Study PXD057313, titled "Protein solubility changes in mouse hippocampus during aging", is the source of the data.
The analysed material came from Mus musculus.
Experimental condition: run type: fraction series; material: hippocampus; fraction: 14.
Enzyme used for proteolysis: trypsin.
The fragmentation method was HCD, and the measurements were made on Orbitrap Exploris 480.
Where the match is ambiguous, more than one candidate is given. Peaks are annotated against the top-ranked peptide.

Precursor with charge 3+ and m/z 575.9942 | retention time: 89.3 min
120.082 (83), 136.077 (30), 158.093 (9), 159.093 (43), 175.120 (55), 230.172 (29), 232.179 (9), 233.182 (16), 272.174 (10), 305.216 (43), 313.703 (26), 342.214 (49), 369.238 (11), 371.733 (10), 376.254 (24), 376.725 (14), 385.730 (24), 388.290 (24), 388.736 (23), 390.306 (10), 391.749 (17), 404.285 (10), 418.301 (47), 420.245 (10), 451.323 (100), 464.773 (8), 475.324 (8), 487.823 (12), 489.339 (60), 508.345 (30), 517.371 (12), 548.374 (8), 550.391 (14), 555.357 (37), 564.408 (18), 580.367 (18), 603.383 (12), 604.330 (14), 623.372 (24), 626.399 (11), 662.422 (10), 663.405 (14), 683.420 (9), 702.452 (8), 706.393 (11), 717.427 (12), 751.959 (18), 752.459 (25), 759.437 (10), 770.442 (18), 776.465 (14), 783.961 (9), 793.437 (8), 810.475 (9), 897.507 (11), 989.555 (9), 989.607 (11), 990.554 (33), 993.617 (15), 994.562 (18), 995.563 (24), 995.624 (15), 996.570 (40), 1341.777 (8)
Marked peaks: 451.323 [y1 +K[TMTpro]], 508.345 [y2 +G], 623.372 [y3 +D], 376.254 [b1 +[TMTpro]-A], 489.339 [b2 +L], 626.399 [b3 +H], 313.703 [b3++], 683.420 [b4 +G], 342.214 [b4++], 385.730 [b5++ +S], 376.725 [b5-H2O++], 120.082 [imm. F], 159.093 [imm. W], 305.216 [intact tag]
Possible sequences:
#1 [TMTpro]-ALHGSWFDGK[TMTpro]	99%
Formula: C68[13C]14H122N16[15N]4O20; Calculated mass: 1724.9495 Da; Precursor error: +6.5 ppm; Share of listed intensity explained: 39%; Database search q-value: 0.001; Measured neutral mass: 1724.961 Da